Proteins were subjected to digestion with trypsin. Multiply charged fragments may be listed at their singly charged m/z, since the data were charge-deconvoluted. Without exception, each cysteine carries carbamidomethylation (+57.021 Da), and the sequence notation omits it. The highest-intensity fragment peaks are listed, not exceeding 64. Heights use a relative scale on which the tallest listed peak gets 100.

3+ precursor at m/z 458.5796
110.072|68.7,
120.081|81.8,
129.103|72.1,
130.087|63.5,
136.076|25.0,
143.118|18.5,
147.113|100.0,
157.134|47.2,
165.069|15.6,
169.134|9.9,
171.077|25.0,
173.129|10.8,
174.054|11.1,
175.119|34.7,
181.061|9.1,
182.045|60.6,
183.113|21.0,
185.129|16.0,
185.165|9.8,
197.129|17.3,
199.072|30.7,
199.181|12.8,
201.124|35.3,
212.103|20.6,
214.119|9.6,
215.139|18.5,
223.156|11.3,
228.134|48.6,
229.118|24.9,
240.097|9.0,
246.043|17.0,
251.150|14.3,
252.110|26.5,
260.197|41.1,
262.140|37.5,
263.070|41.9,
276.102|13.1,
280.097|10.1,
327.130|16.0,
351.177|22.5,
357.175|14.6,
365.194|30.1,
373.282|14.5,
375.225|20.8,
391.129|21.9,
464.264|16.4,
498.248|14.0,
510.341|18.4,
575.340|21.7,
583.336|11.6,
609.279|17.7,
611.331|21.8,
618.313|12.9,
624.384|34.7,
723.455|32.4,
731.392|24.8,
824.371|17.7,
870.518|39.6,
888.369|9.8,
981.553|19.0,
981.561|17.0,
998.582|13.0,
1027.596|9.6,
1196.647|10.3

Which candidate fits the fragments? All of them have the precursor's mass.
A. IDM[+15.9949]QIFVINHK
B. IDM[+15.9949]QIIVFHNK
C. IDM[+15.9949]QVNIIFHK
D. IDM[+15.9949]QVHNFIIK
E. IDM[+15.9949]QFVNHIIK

Candidate E, IDM[+15.9949]QFVNHIIK.

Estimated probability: 99%
Peaks accounted for:
Imm-H: 110.072
Imm-F: 120.081
y1-18: 129.103
y1-17: 130.087
y1: 147.113
a2: 201.124
b2: 229.118
y2: 260.197
internal VNH: 351.177
internal NHI: 365.194
y3: 373.282
internal DM[+15.9949]Q: 391.129
internal VNHI: 464.264
internal FVNH: 498.248
y4: 510.341
y5: 624.384
y6: 723.455
y7: 870.518
y8-17: 981.553
y8: 998.582
y10-64: 1196.647